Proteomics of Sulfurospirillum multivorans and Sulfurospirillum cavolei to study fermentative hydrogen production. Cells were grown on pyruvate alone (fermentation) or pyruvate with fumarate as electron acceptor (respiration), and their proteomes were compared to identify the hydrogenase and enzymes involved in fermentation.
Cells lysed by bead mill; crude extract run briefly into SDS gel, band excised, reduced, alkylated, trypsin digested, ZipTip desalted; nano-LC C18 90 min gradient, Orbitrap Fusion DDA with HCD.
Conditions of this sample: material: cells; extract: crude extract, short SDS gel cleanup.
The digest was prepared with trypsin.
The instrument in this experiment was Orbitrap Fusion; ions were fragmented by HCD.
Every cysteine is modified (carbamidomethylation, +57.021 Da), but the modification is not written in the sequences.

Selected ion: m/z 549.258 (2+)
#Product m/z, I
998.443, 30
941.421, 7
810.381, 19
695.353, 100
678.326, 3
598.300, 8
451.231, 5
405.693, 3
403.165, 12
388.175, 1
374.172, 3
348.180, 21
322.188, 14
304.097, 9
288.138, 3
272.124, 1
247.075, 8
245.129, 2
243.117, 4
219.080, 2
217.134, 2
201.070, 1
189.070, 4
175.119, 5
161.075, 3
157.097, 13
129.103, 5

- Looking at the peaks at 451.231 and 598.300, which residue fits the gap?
  The step is 147.069; phenylalanine (F) has residue mass 147.068 and matches it.

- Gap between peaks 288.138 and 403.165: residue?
  Measured gap 115.027 versus residue mass 115.027: a match to aspartate (D).

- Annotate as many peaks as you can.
  695.353 y5; 998.443 y8; 348.180 y5 2+; 810.381 y6; 322.188 y2; 157.097 b2; 403.165 b4; 304.097 int. GMD; 247.075 int. MD; 598.300 y4; 941.421 y7; 129.103 a2; 175.119 y1; 451.231 y3; 189.070 int. GM; 288.138 b3; 161.075 int. GM-CO; 405.693 y6 2+; 678.326 y5-NH3; 374.172 int. PFE; 219.080 int. MD-CO; 217.134 int. PF-CO; 245.129 int. PF

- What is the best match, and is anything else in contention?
  VGMDPFEFR [very high]